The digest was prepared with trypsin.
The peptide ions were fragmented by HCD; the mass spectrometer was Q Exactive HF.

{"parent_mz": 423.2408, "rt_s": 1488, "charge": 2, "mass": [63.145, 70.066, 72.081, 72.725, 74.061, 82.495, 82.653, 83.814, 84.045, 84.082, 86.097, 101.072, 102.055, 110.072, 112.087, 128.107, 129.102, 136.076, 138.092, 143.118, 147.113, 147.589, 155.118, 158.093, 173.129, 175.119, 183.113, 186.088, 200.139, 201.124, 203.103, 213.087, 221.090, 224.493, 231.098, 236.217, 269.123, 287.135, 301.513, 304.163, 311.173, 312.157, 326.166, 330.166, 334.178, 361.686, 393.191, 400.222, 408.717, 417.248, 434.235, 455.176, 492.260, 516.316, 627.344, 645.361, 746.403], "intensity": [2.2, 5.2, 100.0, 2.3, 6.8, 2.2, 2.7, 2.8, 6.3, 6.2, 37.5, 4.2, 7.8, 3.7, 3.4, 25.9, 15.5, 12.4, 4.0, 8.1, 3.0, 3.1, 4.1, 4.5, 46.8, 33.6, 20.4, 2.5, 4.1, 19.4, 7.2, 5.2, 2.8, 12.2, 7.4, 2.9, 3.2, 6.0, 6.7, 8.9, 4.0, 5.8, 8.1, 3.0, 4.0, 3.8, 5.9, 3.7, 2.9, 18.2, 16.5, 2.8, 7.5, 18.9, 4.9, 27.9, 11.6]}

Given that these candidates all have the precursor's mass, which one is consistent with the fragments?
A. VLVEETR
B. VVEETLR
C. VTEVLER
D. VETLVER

C, which is VTEVLER. Matches among the b and y ions: 2 for A, 2 for B, 8 for C and 5 for D.

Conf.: very high, 99%
Assignments: 72.08 is Imm-V | 173.13 is a2 | 86.10 is Imm-L/I | 175.12 is y1 | 645.36 is y5 | 183.11 is b2-H2O | 201.12 is b2 | 516.32 is y4 | 417.25 is y3 | 746.40 is y6 | 304.16 is y2 | 102.06 is Imm-E | 231.10 is int(TE) | 203.10 is int(TE-CO) | 74.06 is Imm-T | 84.05 is Imm-E-H2O | 287.14 is y2-NH3 | 312.16 is b3-H2O | 213.09 is int(TE-H2O) | 627.34 is y5-H2O | 158.09 is y1-NH3 | 400.22 is y3-NH3 | 112.09 is Imm-R-NH3 | 330.17 is b3